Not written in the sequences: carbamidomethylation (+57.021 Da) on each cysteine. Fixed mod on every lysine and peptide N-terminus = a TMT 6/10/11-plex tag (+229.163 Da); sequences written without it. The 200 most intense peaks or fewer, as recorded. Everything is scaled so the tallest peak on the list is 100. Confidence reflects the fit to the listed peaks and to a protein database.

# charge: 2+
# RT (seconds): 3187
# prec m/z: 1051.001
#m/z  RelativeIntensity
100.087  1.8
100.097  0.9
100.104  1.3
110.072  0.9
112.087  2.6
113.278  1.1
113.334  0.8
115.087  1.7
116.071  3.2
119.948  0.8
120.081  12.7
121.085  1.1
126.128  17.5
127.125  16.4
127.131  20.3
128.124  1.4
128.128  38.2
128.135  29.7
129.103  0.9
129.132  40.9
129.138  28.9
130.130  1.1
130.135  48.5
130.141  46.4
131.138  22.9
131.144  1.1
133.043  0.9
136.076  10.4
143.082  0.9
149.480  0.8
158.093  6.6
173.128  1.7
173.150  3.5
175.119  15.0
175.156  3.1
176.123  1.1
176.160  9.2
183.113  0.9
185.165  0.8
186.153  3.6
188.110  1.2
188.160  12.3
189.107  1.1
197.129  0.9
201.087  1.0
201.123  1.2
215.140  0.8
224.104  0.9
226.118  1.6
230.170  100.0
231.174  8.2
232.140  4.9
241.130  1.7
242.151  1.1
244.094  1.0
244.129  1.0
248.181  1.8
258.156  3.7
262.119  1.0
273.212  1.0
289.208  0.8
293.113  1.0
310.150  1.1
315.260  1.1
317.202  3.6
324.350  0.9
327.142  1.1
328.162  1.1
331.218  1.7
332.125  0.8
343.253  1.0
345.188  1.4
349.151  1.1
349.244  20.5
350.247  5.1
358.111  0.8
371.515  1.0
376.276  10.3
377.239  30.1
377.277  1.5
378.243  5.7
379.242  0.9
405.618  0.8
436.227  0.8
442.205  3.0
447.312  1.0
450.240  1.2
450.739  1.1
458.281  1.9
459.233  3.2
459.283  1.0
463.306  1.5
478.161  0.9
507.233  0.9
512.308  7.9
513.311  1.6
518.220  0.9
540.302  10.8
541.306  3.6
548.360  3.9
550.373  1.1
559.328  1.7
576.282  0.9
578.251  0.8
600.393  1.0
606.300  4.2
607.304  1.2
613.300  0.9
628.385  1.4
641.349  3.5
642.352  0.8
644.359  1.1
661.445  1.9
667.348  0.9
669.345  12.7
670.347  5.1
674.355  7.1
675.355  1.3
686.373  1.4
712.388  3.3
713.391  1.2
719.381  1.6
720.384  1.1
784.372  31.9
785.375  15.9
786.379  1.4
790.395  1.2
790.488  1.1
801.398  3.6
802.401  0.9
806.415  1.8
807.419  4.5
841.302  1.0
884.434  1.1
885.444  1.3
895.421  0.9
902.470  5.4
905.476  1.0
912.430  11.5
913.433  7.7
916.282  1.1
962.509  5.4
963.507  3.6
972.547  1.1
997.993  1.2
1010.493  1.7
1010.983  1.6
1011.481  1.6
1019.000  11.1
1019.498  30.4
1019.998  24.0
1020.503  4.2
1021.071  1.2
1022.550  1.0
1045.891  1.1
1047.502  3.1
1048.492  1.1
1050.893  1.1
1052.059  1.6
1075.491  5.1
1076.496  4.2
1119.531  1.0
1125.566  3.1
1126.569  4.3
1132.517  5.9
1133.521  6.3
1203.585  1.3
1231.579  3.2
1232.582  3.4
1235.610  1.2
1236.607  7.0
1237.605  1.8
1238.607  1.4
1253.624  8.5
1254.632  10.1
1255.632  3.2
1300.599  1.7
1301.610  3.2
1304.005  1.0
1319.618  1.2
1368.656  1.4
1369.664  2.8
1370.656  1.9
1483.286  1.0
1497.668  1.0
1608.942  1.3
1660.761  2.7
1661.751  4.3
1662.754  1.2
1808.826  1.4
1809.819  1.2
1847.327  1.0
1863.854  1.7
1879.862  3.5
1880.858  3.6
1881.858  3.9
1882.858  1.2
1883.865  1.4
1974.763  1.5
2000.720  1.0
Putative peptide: FYEDQYGVSLFNSM(ox)R
Confidence in the match: 99%
Elemental formula: C92[13C]4H138N21[15N]O29S; Calculated monoisotopic mass: 2099.9825 Da; Share of listed intensity explained: 72%; Source protein: Protein Niban 2 (Niban2, Q8R1F1); Position in protein: 31-45; Protein's organism: Mus musculus; Precursor neutral mass: 2099.987 Da; Order not fixed by the main ion series: S9-M14
Fragment annotation:
  230.170 cleaved tag
  130.135 tag reporter
  130.141 tag reporter
  129.132 tag reporter
  128.128 tag reporter
  784.372 b4
  377.239 b1
  128.135 tag reporter
  129.138 tag reporter
  131.138 tag reporter
  349.244 a1
  127.131 tag reporter
  126.128 tag reporter
  127.125 tag reporter
  785.375 b4 isotope
  175.119 y1
  669.345 b3
  120.081 immonium F
  912.430 b5
  1019.000 p-CH4SO++
  540.302 b2
  136.076 immonium Y
  1254.632 y11-CH4SO isotope
  1253.624 y11-CH4SO
  231.174 cleaved tag isotope
  512.308 a2
  913.433 b5 isotope
  158.093 y1-NH3
  1133.521 b7 isotope
  1132.517 b7
  378.243 b1 isotope
  962.509 y9-CH4SO
  350.247 a1 isotope
  1075.491 b6
  670.347 b3 isotope
  1661.751 y14-CH4SO isotope
  606.300 y5-CH4SO
  1076.496 b6 isotope
  258.156 y2-CH4SO
  963.507 y9-CH4SO isotope
  541.306 b2 isotope
  641.349 a3
  1232.582 b8 isotope
  1231.579 b8
  1255.632 y11-CH4SO 2nd isotope
  459.233 y4-CH4SO
  1047.502 a6
  1125.566 y10-CH4SO
  1660.761 y14-CH4SO
  112.087 immonium R-NH3
  806.415 y7-CH4SO
  1300.599 b9-H2O
  719.381 y6-CH4SO
  226.118 internal-GVS-H2O
  513.311 a2 isotope
  128.124 tag reporter
  345.188 y3-CH4SO
  1368.656 y12-CH4SO
  786.379 b4 2nd isotope
  1203.585 a8
  607.304 y5-CH4SO isotope
  1662.754 y14-CH4SO 2nd isotope
  130.130 tag reporter
  131.144 tag reporter
  176.123 y1 isotope
  349.151 internal-QYG
  121.085 immonium F isotope
  720.384 y6-CH4SO isotope
  884.434 a5
  244.129 internal-GVS
  379.242 b1 2nd isotope
  642.352 a3 isotope

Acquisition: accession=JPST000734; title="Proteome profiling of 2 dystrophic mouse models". In terms of species, the sample is from Mus musculus. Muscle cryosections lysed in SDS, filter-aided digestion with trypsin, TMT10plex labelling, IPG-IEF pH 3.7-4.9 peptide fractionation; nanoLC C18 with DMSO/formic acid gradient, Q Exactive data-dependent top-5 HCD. enzyme=trypsin. The spectra come from Q Exactive, and fragmentation was by HCD.